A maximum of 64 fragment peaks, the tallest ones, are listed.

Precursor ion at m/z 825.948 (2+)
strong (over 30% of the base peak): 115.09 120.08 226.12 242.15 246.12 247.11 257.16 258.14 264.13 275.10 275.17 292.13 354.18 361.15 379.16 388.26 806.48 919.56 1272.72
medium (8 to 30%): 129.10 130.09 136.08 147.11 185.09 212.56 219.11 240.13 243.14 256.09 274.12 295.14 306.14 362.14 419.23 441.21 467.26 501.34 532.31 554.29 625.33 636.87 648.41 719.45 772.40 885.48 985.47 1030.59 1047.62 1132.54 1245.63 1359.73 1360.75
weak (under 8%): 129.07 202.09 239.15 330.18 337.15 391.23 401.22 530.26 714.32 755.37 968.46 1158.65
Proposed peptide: QYSPQQISAFILQK
Posterior probability: 0.99
Runners-up: none
Molecular formula: C76H119N19O22 | Calculated mass: 1649.8777 Da | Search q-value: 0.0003 | Precursor neutral mass: 1649.881 Da
Peak assignments: 354.18 = internal PQQ, 226.12 = internal PQ, 806.48 = y_7, 264.13 = a_2, 388.26 = y_3, 120.08 = F immonium, 258.14 = y_2-17, 275.10 = b_2-17, 292.13 = b_2, 361.15 = b_3-18, 379.16 = b_3, 275.17 = y_2, 919.56 = y_8, 1272.72 = y_11, 242.15 = internal QI, 257.16 = y_2-18, 1047.62 = y_9, 467.26 = internal PQQI, 147.11 = y_1, 719.45 = y_6, 306.14 = internal SAF, 129.10 = y_1-18, 136.08 = Y immonium, 1132.54 = b_10-18, 274.12 = b_2-18, 419.23 = internal ISAF, 362.14 = b_3-17, 648.41 = y_5, 501.34 = y_4, 1030.59 = y_9-17, 441.21 = internal SPQQ, 985.47 = b_9-18, 219.11 = internal AF, 554.29 = internal PQQIS, 636.87 = y_11^2, 1245.63 = b_11-18, 130.09 = y_1-17, 185.09 = internal SP, 1158.65 = y_10-17, 714.32 = b_6-18

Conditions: Material from Hyphomicrobium sp. MC8b was analysed. The sample: strain: MC8b; material: cells; medium: mineral minimal medium; time: exponential phase; genome: PRJEB40967. Proteins were proteolysed with trypsin. Measured on Q Exactive HF.